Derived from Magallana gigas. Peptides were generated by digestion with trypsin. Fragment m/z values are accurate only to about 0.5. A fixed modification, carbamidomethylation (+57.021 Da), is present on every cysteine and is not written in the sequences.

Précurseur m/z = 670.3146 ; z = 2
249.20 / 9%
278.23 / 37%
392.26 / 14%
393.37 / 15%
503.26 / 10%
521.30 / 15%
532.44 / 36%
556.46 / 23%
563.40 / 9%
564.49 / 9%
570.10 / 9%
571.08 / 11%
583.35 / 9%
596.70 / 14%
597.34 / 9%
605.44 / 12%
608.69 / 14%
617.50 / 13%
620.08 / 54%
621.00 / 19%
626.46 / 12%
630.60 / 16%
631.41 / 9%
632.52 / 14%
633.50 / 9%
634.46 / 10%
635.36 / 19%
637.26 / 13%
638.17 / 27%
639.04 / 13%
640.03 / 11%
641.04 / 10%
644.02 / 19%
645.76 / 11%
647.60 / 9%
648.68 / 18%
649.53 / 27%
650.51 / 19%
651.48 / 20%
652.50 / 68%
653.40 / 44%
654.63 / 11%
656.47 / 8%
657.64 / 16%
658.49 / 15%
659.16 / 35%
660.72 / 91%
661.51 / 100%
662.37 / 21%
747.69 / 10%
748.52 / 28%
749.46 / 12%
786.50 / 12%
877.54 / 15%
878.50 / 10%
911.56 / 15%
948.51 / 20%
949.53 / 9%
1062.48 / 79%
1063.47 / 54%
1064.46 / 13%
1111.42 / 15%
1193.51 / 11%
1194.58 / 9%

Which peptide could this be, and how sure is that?
FEDAEVQKDMK [firm]

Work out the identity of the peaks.
a2	249.20
y2	278.23
b3	392.26
y3	393.37
y4-H2O	503.26
y4	521.30
y9++	532.44
y5	649.53
precursor-H2O++	661.51
y6	748.52
y6 M+1	749.46
y7	877.54
y7 M+1	878.50
y8	948.51
y8 M+1	949.53
b9	1062.48
b10	1193.51
b10 M+1	1194.58

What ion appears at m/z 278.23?
That peak, m/z 278.23, is y2: the last 2 residues (MK), charge 1+.